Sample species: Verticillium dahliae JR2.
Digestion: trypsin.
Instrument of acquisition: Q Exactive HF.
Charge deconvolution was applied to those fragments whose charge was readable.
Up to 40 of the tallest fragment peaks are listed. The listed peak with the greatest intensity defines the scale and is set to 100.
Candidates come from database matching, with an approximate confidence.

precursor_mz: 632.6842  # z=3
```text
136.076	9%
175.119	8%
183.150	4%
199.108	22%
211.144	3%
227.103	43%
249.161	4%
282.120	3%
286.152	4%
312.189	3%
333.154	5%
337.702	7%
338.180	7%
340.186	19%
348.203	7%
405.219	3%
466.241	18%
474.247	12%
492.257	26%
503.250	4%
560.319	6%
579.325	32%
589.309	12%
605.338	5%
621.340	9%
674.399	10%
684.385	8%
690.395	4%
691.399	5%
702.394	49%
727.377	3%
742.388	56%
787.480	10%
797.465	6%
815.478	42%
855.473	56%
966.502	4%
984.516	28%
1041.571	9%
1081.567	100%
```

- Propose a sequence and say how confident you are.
  PLHGSPLLPELYLQYR
ID confidence: high

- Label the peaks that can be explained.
  - Y immonium, 136.076
- y1, 175.119
- a2, 183.150
- internal PE-CO, 199.108
- b2, 211.144
- internal PE, 227.103
- internal HGS, 282.120
- b6-H2O 2+, 286.152
- y2, 338.180
- internal LPE, 340.186
- b3, 348.203
- y3, 466.241
- b5-H2O, 474.247
- b5, 492.257
- internal PELY, 503.250
- y4, 579.325
- b6, 589.309
- a7, 674.399
- b7-H2O, 684.385
- b7, 702.394
- y5, 742.388
- a8, 787.480
- b8-H2O, 797.465
- b8, 815.478
- y6, 855.473
- y7-H2O, 966.502
- y7, 984.516
- b10, 1041.571
- y8, 1081.567

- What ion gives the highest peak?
  Ion y8 is the peak at m/z 1081.567: the last 8 residues (PELYLQYR), charge 1+.

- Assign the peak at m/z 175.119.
  That peak, m/z 175.119, is y1: the last residue (R), charge 1+.

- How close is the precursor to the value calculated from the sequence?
  The m/z calculates to 632.6841, so the error is +0.1 ppm.

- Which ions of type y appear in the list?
  y1, y2, y3, y4, y5, y6, y7 and y8.